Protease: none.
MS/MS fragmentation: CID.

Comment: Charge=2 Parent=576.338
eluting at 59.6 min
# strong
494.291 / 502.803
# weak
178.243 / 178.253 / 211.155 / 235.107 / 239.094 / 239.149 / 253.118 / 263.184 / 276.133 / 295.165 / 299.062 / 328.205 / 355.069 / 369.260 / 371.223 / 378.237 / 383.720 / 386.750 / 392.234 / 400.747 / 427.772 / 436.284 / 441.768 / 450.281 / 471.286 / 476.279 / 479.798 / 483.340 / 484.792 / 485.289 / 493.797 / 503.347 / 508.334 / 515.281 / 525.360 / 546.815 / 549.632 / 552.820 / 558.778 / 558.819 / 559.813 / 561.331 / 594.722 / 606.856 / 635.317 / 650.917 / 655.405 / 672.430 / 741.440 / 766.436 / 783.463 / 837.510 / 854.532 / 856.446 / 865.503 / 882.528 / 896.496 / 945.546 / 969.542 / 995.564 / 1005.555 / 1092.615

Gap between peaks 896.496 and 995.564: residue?
With a residue mass of 99.068, valine (V) matches the gap of 99.068.

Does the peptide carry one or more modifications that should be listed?
No modification to report.

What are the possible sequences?
RVLRFQVSF
How sure: 99%

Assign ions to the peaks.
235.107: y_2-H2O
239.149: b_2-NH3
253.118: y_2
263.184: b_4++
328.205: b_5-NH3++
369.260: b_3
392.234: b_6-NH3++
400.747: b_6++
441.768: b_7-NH3++
450.281: b_7++
484.792: b_8-H2O++
493.797: b_8++
508.334: b_4-NH3
525.360: b_4
655.405: b_5-NH3
672.430: b_5
783.463: b_6-NH3
882.528: b_7-NH3
896.496: y_7
995.564: y_8